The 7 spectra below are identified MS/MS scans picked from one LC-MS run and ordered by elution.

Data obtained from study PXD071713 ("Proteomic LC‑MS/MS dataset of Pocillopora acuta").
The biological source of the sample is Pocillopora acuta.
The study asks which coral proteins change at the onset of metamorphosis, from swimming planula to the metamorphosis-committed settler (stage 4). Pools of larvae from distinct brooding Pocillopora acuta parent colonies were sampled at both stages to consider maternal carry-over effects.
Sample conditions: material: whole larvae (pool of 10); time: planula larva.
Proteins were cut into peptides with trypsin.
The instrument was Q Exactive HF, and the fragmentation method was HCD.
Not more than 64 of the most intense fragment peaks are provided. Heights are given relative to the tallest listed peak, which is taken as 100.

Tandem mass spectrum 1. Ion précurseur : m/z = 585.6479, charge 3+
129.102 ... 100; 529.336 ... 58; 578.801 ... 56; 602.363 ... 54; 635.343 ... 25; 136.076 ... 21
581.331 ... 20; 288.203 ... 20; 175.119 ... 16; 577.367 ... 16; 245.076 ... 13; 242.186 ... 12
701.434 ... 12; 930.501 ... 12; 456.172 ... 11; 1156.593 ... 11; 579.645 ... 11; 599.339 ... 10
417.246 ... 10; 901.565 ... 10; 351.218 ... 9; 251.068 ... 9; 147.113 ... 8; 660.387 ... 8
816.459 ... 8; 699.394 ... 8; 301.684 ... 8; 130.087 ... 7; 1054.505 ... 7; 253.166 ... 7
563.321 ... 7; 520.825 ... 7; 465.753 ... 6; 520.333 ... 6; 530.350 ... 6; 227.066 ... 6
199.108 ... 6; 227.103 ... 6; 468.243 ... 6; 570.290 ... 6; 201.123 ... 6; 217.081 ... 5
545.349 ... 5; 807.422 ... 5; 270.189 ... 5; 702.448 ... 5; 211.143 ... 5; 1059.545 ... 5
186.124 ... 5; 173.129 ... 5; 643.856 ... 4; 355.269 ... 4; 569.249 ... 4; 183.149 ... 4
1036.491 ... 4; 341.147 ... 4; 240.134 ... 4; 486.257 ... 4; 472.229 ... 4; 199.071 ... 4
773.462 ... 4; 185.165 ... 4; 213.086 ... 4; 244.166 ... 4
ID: EDLKLPENDVGKEIR (near certain)
Mods: none
Theoretical neutral mass: 1753.9210 Da
Backbone bonds with an ion: 12 of 14
Measured neutral mass: 1753.922 Da
Annotation:
175.12 y(1)
288.20 y(2)
417.25 y(3)
602.36 y(5)
301.68 y(5)++
701.43 y(6)
351.22 y(6)++
816.46 y(7)
930.50 y(8)
465.75 y(8)++
1059.55 y(9)
1156.59 y(10)
578.80 y(10)++
635.34 y(11)++
699.39 y(12)++
245.08 b(2)
486.26 b(4)
599.34 b(5)
1054.51 b(9)
570.29 y(10)-NH3++
227.07 b(2)-H2O
468.24 b(4)-H2O
581.33 b(5)-H2O
807.42 b(7)-H2O
1036.49 b(9)-H2O
217.08 a(2)
579.65 p-H2O+++
183.15 int. LP-CO
186.12 int. GK
199.11 int. PE-CO
211.14 int. LP
227.10 int. PE
242.19 int. LK
341.15 int. PEN
355.27 int. LKL
456.17 int. PEND

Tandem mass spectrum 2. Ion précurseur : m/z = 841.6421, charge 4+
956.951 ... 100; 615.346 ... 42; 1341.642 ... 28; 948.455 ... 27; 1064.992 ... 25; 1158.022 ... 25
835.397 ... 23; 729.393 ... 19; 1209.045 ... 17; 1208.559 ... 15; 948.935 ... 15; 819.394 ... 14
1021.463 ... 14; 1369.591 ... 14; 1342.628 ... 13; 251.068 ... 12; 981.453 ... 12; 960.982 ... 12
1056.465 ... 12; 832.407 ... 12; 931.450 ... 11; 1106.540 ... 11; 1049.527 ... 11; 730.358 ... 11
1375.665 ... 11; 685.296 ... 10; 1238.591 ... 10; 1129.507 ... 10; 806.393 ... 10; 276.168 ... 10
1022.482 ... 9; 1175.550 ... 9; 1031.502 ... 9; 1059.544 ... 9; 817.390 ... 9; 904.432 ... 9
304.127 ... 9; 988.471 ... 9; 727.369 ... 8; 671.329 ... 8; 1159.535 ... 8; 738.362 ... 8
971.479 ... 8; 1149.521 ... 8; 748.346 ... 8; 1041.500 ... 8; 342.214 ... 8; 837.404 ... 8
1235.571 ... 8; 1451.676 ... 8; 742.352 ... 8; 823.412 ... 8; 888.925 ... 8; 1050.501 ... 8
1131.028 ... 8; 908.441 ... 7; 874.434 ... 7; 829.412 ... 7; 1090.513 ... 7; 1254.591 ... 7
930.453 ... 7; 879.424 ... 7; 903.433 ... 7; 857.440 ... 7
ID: GFKVDNSSLTGESEPQSRGPDCTNQNPLETR (very likely)
Measured neutral mass: 3362.539 Da
Annotation:
276.17 y(2)
615.35 y(5)
729.39 y(6)
857.44 y(7)
971.48 y(8)
1175.55 y(10)
908.44 y(16)++
956.95 y(17)++
1021.46 y(18)++
1064.99 y(19)++
1129.51 y(20)++
1158.02 y(21)++
1208.56 y(22)++
835.40 b(8)
1049.53 b(10)
1106.54 b(11)
1235.57 b(12)
1451.68 b(14)
1369.59 y(12)-H2O
948.46 y(17)-NH3++
1056.47 y(19)-NH3++
1149.52 y(21)-NH3++
730.36 b(7)-H2O
817.39 b(8)-H2O
930.45 b(9)-H2O
931.45 b(9)-NH3
1031.50 b(10)-H2O

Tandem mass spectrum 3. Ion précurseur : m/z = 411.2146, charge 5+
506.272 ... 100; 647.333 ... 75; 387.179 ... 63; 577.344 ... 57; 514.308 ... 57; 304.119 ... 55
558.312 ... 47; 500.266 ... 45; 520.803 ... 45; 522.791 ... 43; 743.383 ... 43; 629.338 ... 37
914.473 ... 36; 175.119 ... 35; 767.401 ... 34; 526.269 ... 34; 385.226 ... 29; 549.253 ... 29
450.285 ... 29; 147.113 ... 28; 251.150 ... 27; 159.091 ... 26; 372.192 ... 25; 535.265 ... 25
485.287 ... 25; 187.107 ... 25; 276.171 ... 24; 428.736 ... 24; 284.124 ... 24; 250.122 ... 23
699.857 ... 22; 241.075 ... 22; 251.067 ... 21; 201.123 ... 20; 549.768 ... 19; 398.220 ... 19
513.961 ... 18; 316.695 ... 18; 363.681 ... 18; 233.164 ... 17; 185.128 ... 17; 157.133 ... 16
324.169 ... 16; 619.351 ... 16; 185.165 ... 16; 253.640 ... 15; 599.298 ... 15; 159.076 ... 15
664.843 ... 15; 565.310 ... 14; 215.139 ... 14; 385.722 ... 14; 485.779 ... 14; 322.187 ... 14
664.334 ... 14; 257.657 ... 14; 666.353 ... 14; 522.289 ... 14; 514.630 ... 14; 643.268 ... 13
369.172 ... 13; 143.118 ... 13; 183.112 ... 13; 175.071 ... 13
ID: SDQKHWPFAVINDGGRPK (very likely)
Mods: none
Theoretical neutral mass: 2051.0337 Da
Backbone bonds with an ion: 6 of 17
Measured neutral mass: 2051.037 Da
Annotation:
147.11 y(1)
514.31 y(5)
257.66 y(5)++
629.34 y(6)
743.38 y(7)
372.19 y(7)++
428.74 y(8)++
549.25 b(9)++
363.68 y(7)-NH3++
175.07 a(2)
159.09 immonium W
Likely co-fragmented peptide: ASSAYIHFTTDFRK (4+, m/z 411.71): b(2) 159.08, y(3) 450.29, y(4) 565.31, y(5) 666.35, y(6) 767.40, y(7) 914.47

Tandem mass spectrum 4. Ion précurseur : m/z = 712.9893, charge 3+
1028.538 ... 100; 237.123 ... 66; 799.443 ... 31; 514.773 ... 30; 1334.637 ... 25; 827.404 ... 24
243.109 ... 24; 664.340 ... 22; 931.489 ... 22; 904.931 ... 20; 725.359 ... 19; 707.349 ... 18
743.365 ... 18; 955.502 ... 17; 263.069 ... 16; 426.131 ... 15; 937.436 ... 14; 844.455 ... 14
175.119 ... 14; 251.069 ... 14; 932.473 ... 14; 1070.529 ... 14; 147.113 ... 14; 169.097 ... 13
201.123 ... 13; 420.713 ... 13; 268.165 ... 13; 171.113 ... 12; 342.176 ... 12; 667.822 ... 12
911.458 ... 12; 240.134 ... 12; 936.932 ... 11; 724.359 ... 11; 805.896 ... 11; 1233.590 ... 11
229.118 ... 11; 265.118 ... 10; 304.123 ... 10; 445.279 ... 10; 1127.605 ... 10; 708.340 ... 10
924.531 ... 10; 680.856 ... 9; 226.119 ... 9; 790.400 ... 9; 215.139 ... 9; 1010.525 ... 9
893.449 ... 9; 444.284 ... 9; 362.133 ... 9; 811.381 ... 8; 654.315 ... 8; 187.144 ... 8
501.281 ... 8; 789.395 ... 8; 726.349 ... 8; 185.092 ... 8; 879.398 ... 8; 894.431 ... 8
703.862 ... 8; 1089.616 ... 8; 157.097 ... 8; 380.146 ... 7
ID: TYDM[Oxidation]YITYDKYYQTPR (near certain)
Mods: oxidation on M4
Theoretical neutral mass: 2135.9510 Da
Backbone bonds with an ion: 12 of 15
Measured neutral mass: 2135.946 Da
Annotation:
175.12 y(1)
501.28 y(4)
664.34 y(5)
827.40 y(6)
955.50 y(7)
1070.53 y(8)
1233.59 y(9)
1334.64 y(10)
667.82 y(10)++
724.36 y(11)++
805.90 y(12)++
936.93 y(14)++
265.12 b(2)
380.15 b(3)
904.93 y(14)-CH4SO++
362.13 b(3)-H2O
237.12 a(2)
426.13 int. YDM[Oxidation]
937.44 y(14)++ 13C

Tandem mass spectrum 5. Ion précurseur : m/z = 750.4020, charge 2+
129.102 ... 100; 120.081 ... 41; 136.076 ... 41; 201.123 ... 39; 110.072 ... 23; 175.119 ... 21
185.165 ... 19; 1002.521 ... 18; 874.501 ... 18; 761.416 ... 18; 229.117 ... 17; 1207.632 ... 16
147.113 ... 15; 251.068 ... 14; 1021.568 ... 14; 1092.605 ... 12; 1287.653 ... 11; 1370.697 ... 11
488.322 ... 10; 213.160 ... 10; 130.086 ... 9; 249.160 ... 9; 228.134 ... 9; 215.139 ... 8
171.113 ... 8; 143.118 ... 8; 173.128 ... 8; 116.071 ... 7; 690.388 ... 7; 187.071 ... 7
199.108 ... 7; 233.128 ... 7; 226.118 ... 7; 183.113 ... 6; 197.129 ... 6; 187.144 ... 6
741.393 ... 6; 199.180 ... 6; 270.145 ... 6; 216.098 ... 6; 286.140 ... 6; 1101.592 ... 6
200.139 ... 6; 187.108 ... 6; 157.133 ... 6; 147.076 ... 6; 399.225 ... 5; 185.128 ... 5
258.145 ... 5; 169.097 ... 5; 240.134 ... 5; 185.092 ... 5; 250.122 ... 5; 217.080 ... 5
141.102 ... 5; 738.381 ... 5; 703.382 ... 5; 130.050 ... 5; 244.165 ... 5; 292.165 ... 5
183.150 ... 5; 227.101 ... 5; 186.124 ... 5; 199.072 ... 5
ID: KYDAFLASDSLIR isolated at M+1 (very likely)
Mods: none
Theoretical neutral mass: 1497.7827 Da
Backbone bonds with an ion: 8 of 12
Measured neutral mass: 1498.789 Da (M+1 peak)
Annotation:
175.12 y(1)
488.32 y(4)
761.42 y(7)
874.50 y(8)
1021.57 y(9)
1092.61 y(10)
1207.63 y(11)
1370.70 y(12)
292.17 b(2)
738.38 b(6)
741.39 p-NH3++
120.08 immonium F
136.08 immonium Y

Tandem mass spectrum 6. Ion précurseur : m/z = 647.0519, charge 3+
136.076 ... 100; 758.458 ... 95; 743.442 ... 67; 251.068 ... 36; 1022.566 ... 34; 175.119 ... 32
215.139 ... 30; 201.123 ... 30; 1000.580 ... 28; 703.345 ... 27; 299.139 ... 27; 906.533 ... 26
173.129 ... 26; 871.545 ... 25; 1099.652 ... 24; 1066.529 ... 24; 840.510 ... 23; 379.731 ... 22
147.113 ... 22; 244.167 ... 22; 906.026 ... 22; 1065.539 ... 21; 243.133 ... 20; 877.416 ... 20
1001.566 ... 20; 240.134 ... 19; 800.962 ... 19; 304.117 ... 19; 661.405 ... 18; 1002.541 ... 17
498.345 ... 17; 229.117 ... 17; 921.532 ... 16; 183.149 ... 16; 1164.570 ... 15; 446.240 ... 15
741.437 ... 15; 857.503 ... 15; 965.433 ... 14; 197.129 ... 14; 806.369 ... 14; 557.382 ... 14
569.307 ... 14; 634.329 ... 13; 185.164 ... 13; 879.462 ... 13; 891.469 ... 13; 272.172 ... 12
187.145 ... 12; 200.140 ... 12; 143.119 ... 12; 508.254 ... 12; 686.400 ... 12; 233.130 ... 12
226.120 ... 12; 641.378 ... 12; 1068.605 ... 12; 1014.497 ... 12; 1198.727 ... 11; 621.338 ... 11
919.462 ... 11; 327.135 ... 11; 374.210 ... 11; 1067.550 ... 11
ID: KPLGMTLVVEKGELVVAR (near certain)
Mods: none
Theoretical neutral mass: 1938.1336 Da
Backbone bonds with an ion: 10 of 17
Measured neutral mass: 1938.134 Da
Annotation:
175.12 y(1)
557.38 y(5)
743.44 y(7)
871.55 y(8)
1000.58 y(9)
1099.65 y(10)
1198.73 y(11)
800.96 y(15)++
857.50 y(16)++
906.03 y(17)++
741.44 b(7)
840.51 b(8)
1068.61 b(10)
641.38 p-NH3+++
906.53 y(17)++ 13C
Likely co-fragmented peptide: RKEDNYLTYPYLIPR (3+, m/z 647.68): y(2) 272.17, y(4) 498.35, y(5) 661.41, y(6) 758.46, b(7) 919.46, y(8) 1022.57

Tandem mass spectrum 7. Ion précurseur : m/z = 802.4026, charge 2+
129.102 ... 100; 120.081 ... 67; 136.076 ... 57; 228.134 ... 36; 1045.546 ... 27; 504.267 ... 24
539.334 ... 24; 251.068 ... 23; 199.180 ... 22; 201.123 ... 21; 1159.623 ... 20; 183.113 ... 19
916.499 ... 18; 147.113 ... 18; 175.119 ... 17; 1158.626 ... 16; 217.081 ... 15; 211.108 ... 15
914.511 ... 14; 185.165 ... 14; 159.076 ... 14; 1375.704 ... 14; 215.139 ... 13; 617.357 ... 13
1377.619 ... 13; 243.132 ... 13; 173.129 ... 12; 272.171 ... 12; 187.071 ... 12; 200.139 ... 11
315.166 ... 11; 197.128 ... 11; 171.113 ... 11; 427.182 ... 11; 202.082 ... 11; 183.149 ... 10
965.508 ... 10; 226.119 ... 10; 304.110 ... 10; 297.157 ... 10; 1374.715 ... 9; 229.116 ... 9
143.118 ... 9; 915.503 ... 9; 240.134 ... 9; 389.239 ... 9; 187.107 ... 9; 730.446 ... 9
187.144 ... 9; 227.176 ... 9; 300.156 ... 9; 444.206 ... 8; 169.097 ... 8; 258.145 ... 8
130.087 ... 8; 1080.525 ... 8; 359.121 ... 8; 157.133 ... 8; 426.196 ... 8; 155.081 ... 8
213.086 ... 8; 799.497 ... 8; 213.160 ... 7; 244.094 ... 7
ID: LICDNMDFIPAVPR (very likely)
Measured neutral mass: 1602.791 Da
Annotation:
175.12 y(1)
272.17 y(2)
539.33 y(5)
799.50 y(7)
914.51 y(8)
1045.55 y(9)
1377.62 y(12)
227.18 b(2)
199.18 a(2)
120.08 immonium F
Likely co-fragmented peptide: LNSELEDALIDLEK (2+, m/z 801.42): y(1) 147.11, b(2) 228.13, b(3) 315.17, y(3) 389.24, y(4) 504.27, y(8) 916.50, y(10) 1158.63